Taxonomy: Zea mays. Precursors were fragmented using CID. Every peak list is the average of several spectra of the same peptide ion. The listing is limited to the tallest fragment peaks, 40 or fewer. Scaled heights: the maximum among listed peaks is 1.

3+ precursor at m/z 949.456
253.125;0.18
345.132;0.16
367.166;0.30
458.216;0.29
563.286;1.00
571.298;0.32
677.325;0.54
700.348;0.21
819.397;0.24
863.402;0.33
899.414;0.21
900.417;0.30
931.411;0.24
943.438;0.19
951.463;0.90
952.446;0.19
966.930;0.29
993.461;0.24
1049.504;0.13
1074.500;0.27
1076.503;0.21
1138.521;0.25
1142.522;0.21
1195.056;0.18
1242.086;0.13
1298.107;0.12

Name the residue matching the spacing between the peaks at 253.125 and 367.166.
The match is asparagine (N): gap 114.041, residue mass 114.043.

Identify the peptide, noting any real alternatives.
ATGDLIETLAGHSGTVNC[Carbamidomethyl]VSWNPVNPH (99%)

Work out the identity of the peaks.
253.125 = y2, 345.132 = b4, 367.166 = y3, 458.216 = b5, 563.286 = y5, 571.298 = b6, 677.325 = y6, 700.348 = b7, 819.397 = b17^2, 863.402 = y7, 899.414 = b18^2, 931.411 = y17^2, 943.438 = precursor-H2O^3, 966.930 = y18^2, 1049.504 = y9, 1076.503 = b21-H2O^2, 1138.521 = y21^2, 1142.522 = b22^2, 1195.056 = y22^2